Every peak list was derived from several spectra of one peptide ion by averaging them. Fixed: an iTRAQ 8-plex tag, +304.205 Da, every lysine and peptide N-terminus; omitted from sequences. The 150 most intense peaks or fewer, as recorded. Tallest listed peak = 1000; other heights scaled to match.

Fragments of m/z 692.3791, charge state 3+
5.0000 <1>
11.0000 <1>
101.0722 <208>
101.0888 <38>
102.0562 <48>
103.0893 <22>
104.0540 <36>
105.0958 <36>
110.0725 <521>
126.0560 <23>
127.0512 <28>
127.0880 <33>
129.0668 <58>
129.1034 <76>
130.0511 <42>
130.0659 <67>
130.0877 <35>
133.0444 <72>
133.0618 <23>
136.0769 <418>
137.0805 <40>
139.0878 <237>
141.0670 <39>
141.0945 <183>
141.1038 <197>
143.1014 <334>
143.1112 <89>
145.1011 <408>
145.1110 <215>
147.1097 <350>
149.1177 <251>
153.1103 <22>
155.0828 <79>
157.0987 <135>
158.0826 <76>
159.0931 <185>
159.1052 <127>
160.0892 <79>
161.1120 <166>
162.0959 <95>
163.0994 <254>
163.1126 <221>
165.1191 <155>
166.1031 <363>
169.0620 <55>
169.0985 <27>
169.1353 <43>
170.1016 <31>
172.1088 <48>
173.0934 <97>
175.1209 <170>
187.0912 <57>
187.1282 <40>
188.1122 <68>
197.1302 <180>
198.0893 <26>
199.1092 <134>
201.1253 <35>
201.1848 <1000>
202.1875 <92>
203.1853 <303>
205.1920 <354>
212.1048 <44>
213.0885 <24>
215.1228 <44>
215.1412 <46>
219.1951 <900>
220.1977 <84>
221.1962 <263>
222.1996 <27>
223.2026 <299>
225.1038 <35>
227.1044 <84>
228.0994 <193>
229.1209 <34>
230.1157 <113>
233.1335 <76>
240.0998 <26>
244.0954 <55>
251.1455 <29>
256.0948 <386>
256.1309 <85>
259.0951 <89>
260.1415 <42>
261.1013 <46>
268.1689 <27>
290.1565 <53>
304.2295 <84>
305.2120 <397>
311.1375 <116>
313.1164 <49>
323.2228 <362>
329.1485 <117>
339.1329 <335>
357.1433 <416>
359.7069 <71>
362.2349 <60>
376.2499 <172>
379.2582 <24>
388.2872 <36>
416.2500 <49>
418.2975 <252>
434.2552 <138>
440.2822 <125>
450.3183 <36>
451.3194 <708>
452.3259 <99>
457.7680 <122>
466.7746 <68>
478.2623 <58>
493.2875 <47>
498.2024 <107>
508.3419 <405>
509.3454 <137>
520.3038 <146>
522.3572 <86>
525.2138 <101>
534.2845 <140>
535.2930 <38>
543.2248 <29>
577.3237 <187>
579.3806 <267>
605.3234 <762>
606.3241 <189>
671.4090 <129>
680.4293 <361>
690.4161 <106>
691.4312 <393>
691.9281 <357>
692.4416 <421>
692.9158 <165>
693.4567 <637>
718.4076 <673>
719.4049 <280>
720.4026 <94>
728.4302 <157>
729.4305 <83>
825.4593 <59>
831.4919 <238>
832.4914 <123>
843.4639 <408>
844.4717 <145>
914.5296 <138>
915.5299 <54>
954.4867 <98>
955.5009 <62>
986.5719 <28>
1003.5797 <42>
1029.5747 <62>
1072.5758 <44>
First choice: GDGAILTATQN[Deamidated]GYGK 0.99
Mods: deamidation on N11 | Calculated mass: 2074.1156 Da | Share of listed intensity explained: 28% | Protein match: DNA gyrase subunit A (gyrA, P0AES4) | Residues: 740-754
Fragment assignments:
* 451.32 = y1
* 508.34 = y2
* 671.41 = y3
* 728.43 = y4
* 843.46 = y5
* 1072.58 = y7
* 362.23 = b1
* 534.28 = b3
* 605.32 = b4
* 718.41 = b5
* 831.49 = b6
* 1003.58 = b8
* 954.49 = y6-NH3
* 914.53 = b7-H2O
* 577.32 = a4
* 690.42 = a5
* 244.10 = int(DGA)
* 101.07 = imm. Q
* 136.08 = imm. Y
* 305.21 = intact tag
* 137.08 = imm. Y isotope
* 452.33 = y1 isotope
* 509.35 = y2 isotope
* 535.29 = b3 isotope
* 606.32 = b4 isotope
* 719.40 = b5 isotope
* 720.40 = b5 2nd isotope
* 729.43 = y4 isotope
* 832.49 = b6 isotope
* 844.47 = y5 isotope
* 915.53 = b7-H2O isotope
* 955.50 = y6-NH3 isotope

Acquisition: The material is from Escherichia coli. Which fragmentation method? HCD.